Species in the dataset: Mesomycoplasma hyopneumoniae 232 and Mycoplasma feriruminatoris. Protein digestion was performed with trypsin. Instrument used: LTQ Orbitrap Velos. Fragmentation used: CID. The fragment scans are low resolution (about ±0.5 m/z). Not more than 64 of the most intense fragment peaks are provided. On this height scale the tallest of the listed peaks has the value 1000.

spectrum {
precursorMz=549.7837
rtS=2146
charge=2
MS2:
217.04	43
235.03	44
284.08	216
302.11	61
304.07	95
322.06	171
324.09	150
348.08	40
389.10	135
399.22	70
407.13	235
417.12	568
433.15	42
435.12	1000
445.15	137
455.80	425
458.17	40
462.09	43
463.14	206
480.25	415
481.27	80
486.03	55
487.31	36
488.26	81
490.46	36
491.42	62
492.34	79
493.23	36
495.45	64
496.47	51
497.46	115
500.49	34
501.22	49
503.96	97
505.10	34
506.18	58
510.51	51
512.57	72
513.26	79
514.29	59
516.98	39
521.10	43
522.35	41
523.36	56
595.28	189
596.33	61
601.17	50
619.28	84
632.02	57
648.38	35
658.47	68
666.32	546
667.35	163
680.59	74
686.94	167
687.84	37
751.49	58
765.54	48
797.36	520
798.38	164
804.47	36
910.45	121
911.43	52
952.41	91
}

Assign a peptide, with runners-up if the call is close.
{"STIMADPVHK": "very high, 99%"}

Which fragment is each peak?
- y4+, 480.25
- y5+, 595.28
- y6+, 666.32
- y7+, 797.36
- y8+, 910.45
- y8++, 455.80
- b3+, 302.11
- b4+, 433.15
- b6+, 619.28
- b9+, 952.41
- y4-NH3+, 463.14
- y6-H2O+, 648.38
- y9-H2O++, 497.46
- b6-H2O+, 601.17
- b3-H2O+ or y2+, 284.08
- y4+ iso1, 481.27
- y5+ iso1, 596.33
- y6+ iso1, 667.35
- y7+ iso1, 798.38
- y8+ iso1, 911.43